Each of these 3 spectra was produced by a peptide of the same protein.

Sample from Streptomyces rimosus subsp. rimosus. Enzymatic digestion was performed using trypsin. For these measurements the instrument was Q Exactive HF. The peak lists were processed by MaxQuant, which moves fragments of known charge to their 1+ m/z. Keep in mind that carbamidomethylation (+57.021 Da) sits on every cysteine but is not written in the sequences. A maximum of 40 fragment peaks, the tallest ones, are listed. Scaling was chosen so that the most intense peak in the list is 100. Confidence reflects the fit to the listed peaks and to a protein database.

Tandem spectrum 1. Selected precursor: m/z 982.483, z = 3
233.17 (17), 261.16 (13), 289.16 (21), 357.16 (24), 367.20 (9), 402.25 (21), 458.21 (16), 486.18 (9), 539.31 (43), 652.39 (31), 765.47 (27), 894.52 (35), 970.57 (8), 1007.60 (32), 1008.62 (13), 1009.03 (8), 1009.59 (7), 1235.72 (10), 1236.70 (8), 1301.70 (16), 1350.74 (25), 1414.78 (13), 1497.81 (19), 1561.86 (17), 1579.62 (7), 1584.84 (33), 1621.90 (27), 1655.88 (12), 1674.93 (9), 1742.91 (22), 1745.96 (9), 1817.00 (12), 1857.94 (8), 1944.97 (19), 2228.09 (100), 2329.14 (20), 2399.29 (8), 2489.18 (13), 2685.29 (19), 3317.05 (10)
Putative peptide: LFPVCTPDASDSASFDEVLELLHLGGR
Probability correct: 0.99
Identified fragments: 289.16 y3; 402.25 y4; 539.31 y5; 652.39 y6; 765.47 y7; 894.52 y8; 1007.60 y9; 1235.72 y11; 1350.74 y12; 1497.81 y13; 1584.84 y14; 1655.88 y15; 1742.91 y16; 1857.94 y17; 1944.97 y18; 2228.09 y21; 2329.14 y22; 2489.18 y23; 2685.29 y25; 261.16 b2; 233.17 a2; 357.16 internal PVC; 458.21 internal PVCT; 486.18 internal PDASD

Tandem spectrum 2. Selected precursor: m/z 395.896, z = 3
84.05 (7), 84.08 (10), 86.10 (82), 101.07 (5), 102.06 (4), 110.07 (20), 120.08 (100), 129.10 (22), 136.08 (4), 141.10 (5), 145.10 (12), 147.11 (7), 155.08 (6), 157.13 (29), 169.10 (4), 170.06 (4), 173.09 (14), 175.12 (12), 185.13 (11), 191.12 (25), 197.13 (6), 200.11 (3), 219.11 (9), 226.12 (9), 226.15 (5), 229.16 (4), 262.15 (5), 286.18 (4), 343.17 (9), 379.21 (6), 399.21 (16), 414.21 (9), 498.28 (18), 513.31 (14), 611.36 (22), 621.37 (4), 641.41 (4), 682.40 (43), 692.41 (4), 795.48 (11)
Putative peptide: FATAIALVHSR
Probability correct: 0.99
Identified fragments: 175.12 y1; 262.15 y2; 399.21 y3; 200.11 y3++; 498.28 y4; 611.36 y5; 682.40 y6; 795.48 y7; 219.11 b2; 191.12 a2; 145.10 internal AT-CO; 155.08 internal AT-H2O; 157.13 internal AI-CO; 173.09 internal AT; 185.13 internal AI; 286.18 internal TAI; 86.10 Imm-L/I; 110.07 Imm-H; 120.08 Imm-F

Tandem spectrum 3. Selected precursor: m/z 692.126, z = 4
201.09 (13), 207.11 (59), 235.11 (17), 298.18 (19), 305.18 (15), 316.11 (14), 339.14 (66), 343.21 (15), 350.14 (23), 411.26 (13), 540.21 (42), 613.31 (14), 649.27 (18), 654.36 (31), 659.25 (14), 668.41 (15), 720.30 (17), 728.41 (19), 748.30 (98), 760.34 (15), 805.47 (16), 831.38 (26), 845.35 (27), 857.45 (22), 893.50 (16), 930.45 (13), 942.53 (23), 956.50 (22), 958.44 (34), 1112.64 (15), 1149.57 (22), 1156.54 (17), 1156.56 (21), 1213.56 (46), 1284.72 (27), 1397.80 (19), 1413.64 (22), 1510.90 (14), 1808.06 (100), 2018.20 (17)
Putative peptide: HSDAEHAPIPSLLLTAAVHHHLIGTK
Probability correct: 0.99
Identified fragments: 305.18 y3; 668.41 y6; 805.47 y7; 942.53 y8; 1112.64 y10; 1284.72 y12; 1397.80 y13; 1510.90 y14; 1808.06 y17; 2018.20 y19; 540.21 b5; 339.14 b6++; 748.30 b7; 845.35 b8; 958.44 b9; 659.25 b6-H2O; 720.30 a7; 930.45 a9; 201.09 internal AE; 298.18 internal IPS; 316.11 internal DAE; 411.26 internal IPSL

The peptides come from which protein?
Glutamate synthase (NADPH) large chain (gltB1, A0ABY3ZAX9).